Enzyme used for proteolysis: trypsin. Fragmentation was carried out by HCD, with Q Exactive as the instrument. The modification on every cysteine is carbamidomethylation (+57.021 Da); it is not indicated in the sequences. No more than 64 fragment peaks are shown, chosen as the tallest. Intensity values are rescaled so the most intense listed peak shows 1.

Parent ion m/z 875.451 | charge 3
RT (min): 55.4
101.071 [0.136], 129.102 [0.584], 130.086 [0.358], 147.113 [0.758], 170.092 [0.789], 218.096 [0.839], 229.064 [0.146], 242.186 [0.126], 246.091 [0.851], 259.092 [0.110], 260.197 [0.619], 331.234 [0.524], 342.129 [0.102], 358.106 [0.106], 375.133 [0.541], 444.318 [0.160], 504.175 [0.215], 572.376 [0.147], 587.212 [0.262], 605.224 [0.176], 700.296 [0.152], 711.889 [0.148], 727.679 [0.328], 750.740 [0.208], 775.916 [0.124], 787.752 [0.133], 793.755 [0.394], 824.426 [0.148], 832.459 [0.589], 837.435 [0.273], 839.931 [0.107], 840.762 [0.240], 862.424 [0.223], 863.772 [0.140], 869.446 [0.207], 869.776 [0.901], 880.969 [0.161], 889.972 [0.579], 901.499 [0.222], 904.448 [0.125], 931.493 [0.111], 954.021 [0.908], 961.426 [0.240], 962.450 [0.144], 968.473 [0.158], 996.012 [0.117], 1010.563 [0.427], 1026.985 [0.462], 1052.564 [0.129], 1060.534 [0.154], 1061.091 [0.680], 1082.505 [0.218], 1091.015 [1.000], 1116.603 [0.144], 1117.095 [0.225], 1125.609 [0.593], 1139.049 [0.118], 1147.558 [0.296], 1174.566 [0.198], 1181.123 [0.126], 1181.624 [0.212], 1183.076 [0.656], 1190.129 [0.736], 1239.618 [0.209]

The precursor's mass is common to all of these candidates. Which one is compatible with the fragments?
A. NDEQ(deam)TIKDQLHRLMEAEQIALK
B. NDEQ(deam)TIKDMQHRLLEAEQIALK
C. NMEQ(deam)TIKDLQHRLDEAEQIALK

Select C (NMEQ(deam)TIKDLQHRLDEAEQIALK). Matched fragment ions of the b and y series: 13 for A, 13 for B and 26 for C.

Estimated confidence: 0.99
Peak assignments:
101.07,imm. Q
129.10,y1-H2O
130.09,y1-NH3
147.11,y1
218.10,a2
229.06,b2-NH3
242.19,y2-H2O
246.09,b2
259.09,int(EQ(deam))
260.20,y2
331.23,y3
358.11,b3-NH3
375.13,b3
444.32,y4
504.18,b4
572.38,y5
587.21,b5-H2O
605.22,b5
700.30,b6-H2O
711.89,y12++
750.74,y19+++
775.92,y13++
793.76,y20+++
832.46,y14++
837.44,y21+++
862.42,b14++
869.45,parent-H2O+++
869.78,parent-NH3+++
880.97,y15-H2O++
889.97,y15++
901.50,y8
954.02,y16++
961.43,b8
1010.56,y17++
1026.99,b17++
1052.56,y18-NH3++
1061.09,y18++
1082.51,b18-NH3++
1091.02,b18++
1116.60,y19-H2O++
1117.10,y19-NH3++
1125.61,y19++
1139.05,b19-NH3++
1147.56,b19++
1174.57,b20-NH3++
1181.12,y20-H2O++
1181.62,y20-NH3++
1183.08,b20++
1190.13,y20++
1239.62,b21++